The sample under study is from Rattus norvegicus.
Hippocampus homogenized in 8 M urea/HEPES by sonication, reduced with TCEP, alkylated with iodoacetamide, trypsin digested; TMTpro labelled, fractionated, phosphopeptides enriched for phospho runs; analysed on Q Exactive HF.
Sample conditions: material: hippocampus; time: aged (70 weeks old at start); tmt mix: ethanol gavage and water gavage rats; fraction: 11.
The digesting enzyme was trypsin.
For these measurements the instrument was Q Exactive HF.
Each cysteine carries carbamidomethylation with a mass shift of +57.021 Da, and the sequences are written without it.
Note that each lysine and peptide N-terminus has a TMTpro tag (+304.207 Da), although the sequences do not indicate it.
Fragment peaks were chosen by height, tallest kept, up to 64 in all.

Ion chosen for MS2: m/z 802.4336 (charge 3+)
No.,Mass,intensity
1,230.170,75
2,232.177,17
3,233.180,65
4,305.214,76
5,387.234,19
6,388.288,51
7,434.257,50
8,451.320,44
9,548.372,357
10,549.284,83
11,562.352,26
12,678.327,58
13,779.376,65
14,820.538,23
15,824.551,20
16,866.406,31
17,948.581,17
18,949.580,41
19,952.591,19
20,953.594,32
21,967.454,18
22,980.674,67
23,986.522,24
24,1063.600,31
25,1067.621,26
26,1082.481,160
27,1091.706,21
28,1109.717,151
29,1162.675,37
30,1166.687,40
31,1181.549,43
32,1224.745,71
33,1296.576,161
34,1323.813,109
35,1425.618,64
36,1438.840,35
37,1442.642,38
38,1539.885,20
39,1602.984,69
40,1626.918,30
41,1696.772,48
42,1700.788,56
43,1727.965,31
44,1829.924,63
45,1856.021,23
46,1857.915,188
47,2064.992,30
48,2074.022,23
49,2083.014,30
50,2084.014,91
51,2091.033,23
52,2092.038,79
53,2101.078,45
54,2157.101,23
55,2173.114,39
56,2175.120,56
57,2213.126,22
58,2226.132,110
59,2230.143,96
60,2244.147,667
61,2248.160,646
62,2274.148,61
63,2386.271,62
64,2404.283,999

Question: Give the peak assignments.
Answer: y1 = 451.320; y2 = 548.372; y3 = 980.674; y4 = 1109.717; y5 = 1224.745; y6 = 1323.813; y7 = 1438.840; y8 = 1539.885; y9 = 1626.918; y10 = 1727.965; y12++ = 986.522; b1 = 434.257; b2 = 549.284; b3 = 678.327; b4 = 779.376; b5 = 866.406; b6 = 967.454; b7 = 1082.481; b8 = 1181.549; b9 = 1296.576; b10 = 1425.618; b11 = 1857.915; y4-H2O = 1091.706; a11 = 1829.924; cleaved tag = 305.214

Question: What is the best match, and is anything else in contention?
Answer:
* EDETSTDVDEKPK [high]

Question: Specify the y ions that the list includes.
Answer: y1, y2, y3, y4, y5, y6, y7, y8, y9, y10 and y12.